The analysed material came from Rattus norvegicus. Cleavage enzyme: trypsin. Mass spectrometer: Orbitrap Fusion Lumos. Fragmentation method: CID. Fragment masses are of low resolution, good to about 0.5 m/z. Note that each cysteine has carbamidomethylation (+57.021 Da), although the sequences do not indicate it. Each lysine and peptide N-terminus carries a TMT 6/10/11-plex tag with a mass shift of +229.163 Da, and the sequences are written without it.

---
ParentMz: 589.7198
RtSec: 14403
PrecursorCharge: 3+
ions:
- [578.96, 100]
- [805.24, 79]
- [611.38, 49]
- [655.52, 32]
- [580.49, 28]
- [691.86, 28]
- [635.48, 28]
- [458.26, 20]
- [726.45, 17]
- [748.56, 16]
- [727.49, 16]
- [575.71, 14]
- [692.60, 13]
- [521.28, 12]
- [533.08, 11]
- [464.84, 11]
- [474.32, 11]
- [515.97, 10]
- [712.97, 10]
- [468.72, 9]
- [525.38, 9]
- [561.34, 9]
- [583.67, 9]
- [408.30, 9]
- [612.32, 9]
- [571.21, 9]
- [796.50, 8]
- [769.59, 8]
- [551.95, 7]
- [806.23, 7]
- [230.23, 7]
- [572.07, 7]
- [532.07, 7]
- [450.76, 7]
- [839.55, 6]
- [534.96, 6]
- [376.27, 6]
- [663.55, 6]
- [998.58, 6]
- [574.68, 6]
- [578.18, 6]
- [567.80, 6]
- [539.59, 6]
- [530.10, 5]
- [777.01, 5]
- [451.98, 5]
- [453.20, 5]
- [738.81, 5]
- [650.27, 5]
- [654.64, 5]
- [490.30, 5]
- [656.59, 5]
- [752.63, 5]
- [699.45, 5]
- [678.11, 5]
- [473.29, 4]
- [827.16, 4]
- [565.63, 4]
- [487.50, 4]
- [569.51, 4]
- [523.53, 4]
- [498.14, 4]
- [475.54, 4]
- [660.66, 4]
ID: LDKIIDLIIPR (0.99)
Bond coverage: 9 of 10 | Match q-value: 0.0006 | Observed mass: 1766.138 Da
Peak identities:
b3++ 408.30
b2 458.26
b4++ 464.84
b5++ 521.28
b6++ 578.96
prec-H2O+++ 583.67
y5 611.38
y5 M+1 612.32
b7++ 635.48
y9++ 655.52
b8++ 691.86
y10++ 712.97
y6 726.45
b9++ 748.56
y7 839.55